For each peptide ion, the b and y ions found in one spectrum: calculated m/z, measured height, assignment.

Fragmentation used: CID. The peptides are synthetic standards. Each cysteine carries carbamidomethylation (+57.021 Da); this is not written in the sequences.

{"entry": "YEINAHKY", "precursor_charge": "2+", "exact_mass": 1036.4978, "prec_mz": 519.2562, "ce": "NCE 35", "productMz": [182.081,293.113,310.176,316.661,364.672,373.203,406.197,428.719,437.725,447.235,591.277,632.315,728.336,745.399,856.431,874.442], "RelativeIntensity": [4,79,27,1,2,21,8,21,29,14,4,37,29,100,12,12], "assignment": ["y1","b2","y2","y5++","b6++","y6++","b3","b7++","y7++","y3","b5","y5","b6","y6","b7","y7"]}

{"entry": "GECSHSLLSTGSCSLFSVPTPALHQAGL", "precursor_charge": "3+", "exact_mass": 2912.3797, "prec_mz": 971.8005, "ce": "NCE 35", "productMz": [347.102,386.158,388.219,434.134,454.253,502.780,525.278,552.314,571.193,638.362,658.225,669.364,688.782,709.399,725.906,732.298,769.422,771.309,788.840,806.452,849.438,862.374,884.393,892.954,907.500,955.425,1004.552,1015.504,1054.475,1072.473,1103.621,1129.494,1138.520,1190.653,1216.526,1240.634,1284.150,1327.620,1337.721,1376.557,1428.686,1450.805,1463.589,1537.837,1576.673,1697.868,1723.741,1810.773,1909.842], "RelativeIntensity": [1,1,1,1,1,5,2,1,1,1,1,2,1,1,1,1,1,4,2,12,1,9,6,1,2,38,100,5,7,2,6,1,1,11,1,1,1,1,5,1,1,1,1,1,1,1,1,1,2], "assignment": ["b3","b7++","y4","b4","y9++","y10++","y5","y11++","b5","y6","b6","y13++","b13++","y7","y14++","b14++","y15++","b7","b15++","y8","y16++","b16++","b8","y17++","y9","b18++","y10","y20++","b20++","b10","y11","b11","b22++","y12","b12","y24++","y25++","b25++","y13","b13","y27++","y14","b14","y15","b15","y16","b16","b17","b18"]}

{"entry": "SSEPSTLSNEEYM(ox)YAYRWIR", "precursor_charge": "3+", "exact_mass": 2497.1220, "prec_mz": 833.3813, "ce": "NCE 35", "productMz": [288.203,304.114,397.227,401.167,474.282,488.199,514.277,589.246,669.327,702.330,733.848,789.362,793.447,798.369,855.391,864.484,898.907,903.405,955.449,1005.973,1012.931,1027.547,1032.448,1049.489,1174.583,1324.554,1337.646,1471.589], "RelativeIntensity": [1,13,8,3,10,14,4,24,20,52,41,38,13,33,40,11,77,7,100,48,10,12,12,25,1,1,3,1], "assignment": ["y2","b3","y5++","b4","y3","b5","y7++","b6","y9++","b7","y10++","b8","y5","y11++","y12++","y6","y13++","b9","y14++","y15++","b17++","y7","b10","y16++","y8","b12","y9","b13"]}

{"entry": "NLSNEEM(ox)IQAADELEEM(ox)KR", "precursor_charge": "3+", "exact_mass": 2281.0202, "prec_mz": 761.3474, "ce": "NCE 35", "productMz": [228.134,290.150,303.214,315.166,411.213,429.209,450.249,475.734,533.248,558.252,568.766,579.292,604.285,668.314,687.294,708.334,724.856,798.374,821.419,834.330,862.895,927.416,947.414,950.461,984.438,1027.954,1065.488,1075.472,1084.496,1136.525,1146.510,1207.562,1217.547,1332.574,1335.621,1448.705], "RelativeIntensity": [2,1,1,1,1,1,1,1,1,2,1,1,2,4,2,2,3,5,1,1,16,10,1,1,32,100,1,1,1,1,1,1,1,1,1,1], "assignment": ["b2","y4++","y2","b3","y6++","b4","y3","y7++","y8++","b5","y9++","y4","y10++","y11++","b6","y5","y12++","y13++","y6","b7","y14++","y15++","b8","y7","y16++","y17++","y8","b9","y18++","y9","b10","y10","b11","b12","y11","y12"]}

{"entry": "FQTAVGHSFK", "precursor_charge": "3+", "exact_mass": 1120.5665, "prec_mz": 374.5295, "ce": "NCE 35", "productMz": [147.113,191.110,276.134,288.150,294.181,337.685,373.203,377.182,381.213,414.704,423.727,448.219,487.756,488.238,518.272,547.287,575.294,604.309,674.362,741.368,745.399,828.400,846.447], "RelativeIntensity": [2,1,23,3,1,5,1,1,3,6,100,1,6,4,1,1,7,1,5,1,1,1,1], "assignment": ["y1","y3++","b2","y5++","y2","y6++","y7++","b3","y3","b8++","y8++","b4","y9++","b9++","y4","b5","y5","b6","y6","b7","y7","b8","y8"]}

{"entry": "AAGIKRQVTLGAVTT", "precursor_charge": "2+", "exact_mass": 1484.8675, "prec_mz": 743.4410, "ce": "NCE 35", "productMz": [221.113,313.187,320.182,363.224,391.219,412.759,441.282,448.240,463.283,519.825,523.304,548.335,561.324,583.854,587.351,597.383,633.388,643.893,662.372,672.404,683.912,707.922,725.442,761.440,824.510,889.499,925.558,1038.642,1045.600,1095.663,1166.700,1173.695,1265.769,1286.779,1343.801,1366.817], "RelativeIntensity": [1,4,1,1,1,2,2,4,3,9,2,6,6,46,3,8,100,1,13,6,58,2,26,1,24,2,12,26,7,4,9,4,6,1,1,1], "assignment": ["y2","b4","y3","b7++","y4","b8++","b5","y5","b9++","b10++","y10++","b11++","y6","b12++","y11++","b6","b13++","y12++","y7","y13++","b14++","y14++","b7","y8","b8","y9","b9","b10","y10","b11","b12","y11","b13","y12","y13","b14"]}

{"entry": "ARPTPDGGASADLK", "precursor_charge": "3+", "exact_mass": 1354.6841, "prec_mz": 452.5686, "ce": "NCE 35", "productMz": [130.602,147.113,188.116,223.634,228.146,260.197,262.153,267.150,302.669,319.666,325.198,331.179,348.177,359.690,375.224,376.688,412.206,417.204,426.246,446.261,465.730,491.241,516.254,533.293,548.755,564.780,604.330,605.297,638.326,642.831,661.352,695.347,718.373,752.369,823.406,833.400,930.453,1096.502], "RelativeIntensity": [1,1,1,1,4,13,2,7,9,6,1,4,9,18,5,17,61,1,12,32,8,3,1,100,9,6,17,10,11,1,4,6,5,4,1,1,1,1], "assignment": ["y2++","y1","y3++","y4++","b2","y2","b5++","y5++","y6++","b6++","b3","y7++","b7++","y8++","y3","b8++","b9++","y9++","b4","y4","y10++","b11++","y11++","y5","b12++","y12++","y6","b13++","b6","y13++","y7","b7","y8","b8","b9","y9","y10","b12"]}

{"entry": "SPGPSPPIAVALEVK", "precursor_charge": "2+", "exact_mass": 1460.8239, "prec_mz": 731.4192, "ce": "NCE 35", "productMz": [242.114,246.181,339.166,365.229,375.224,421.771,426.198,470.297,488.308,518.824,523.251,559.345,562.340,610.866,620.304,639.377,658.413,687.903,804.425,842.535,903.493,939.587,974.531,1036.640,1087.615,1123.672,1216.657,1220.725,1277.746,1315.726,1374.799], "RelativeIntensity": [2,7,2,1,3,1,4,4,7,100,1,14,4,18,2,36,7,28,4,5,10,23,9,64,5,12,14,10,17,5,1], "assignment": ["b3","y2","b4","y7++","y3","y8++","b5","y9++","y4","y10++","b6","y5","y11++","y12++","b7","y13++","y6","y14++","b9","y8","b10","y9","b11","y10","b12","y11","b13","y12","y13","b14","y14"]}

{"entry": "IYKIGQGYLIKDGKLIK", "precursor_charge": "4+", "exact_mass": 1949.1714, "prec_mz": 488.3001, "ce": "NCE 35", "productMz": [147.113,186.804,187.144,203.128,225.146,251.192,260.197,267.845,277.155,279.702,288.181,337.216,343.234,352.211,373.281,380.721,397.588,401.263,405.250,416.596,457.805,459.282,462.253,464.934,478.289,501.376,514.347,515.984,518.334,518.795,558.682,564.335,575.337,575.355,595.879,602.029,613.036,624.390,639.384,673.424,688.419,696.898,703.414,716.930,725.409,760.435,773.472,789.456,801.519,837.519,845.998,902.540,914.603,919.051,923.499,1027.687,1036.583,1149.667,1190.751], "RelativeIntensity": [1,1,1,1,1,1,2,1,3,5,2,2,2,1,3,1,2,3,2,2,4,1,3,3,1,1,2,2,2,2,58,4,3,3,2,8,100,11,3,2,3,9,1,6,1,1,17,1,1,1,3,1,1,1,1,1,1,1,1], "assignment": ["y1","y5+++","y3++","b3++","y6+++","y4++","y2","y7+++","b2","y5++","b5++","y6++","y9+++","b6++","y3","b7++","y10+++","y7++","b3","y11+++","y8++","y12+++","b8++","b12+++","y13+++","y4","y9++","y14+++","b4","b9++","y15+++","b15+++","b10++","b5","y10++","b16+++","y16+++","y11++","b11++","y6","y12++","b12++","b6","y13++","b13++","b7","y14++","b14++","y7","y15++","b15++","b16++","y8","y16++","b8","y9","b9","b10","y10"]}

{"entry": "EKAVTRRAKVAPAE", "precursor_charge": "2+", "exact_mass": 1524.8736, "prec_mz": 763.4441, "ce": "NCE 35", "productMz": [258.145,316.150,329.182,387.187,428.250,456.772,486.256,499.299,520.820,570.354,599.357,605.873,614.351,634.875,654.399,685.388,685.399,689.917,698.923,841.489,841.500,912.537,997.590,1040.632,1098.638,1139.701,1197.706,1210.738], "RelativeIntensity": [1,7,1,4,1,1,1,1,4,2,2,15,4,6,3,7,7,19,100,7,7,2,1,1,1,1,1,1], "assignment": ["b2","y3","b3","y4","b4","b8++","y5","y9++","b9++","b10++","y11++","b11++","y6","y12++","b12++","y7","b6","b13++","y13++","y8","b7","b8","y9","b9","y10","b10","y11","b11"]}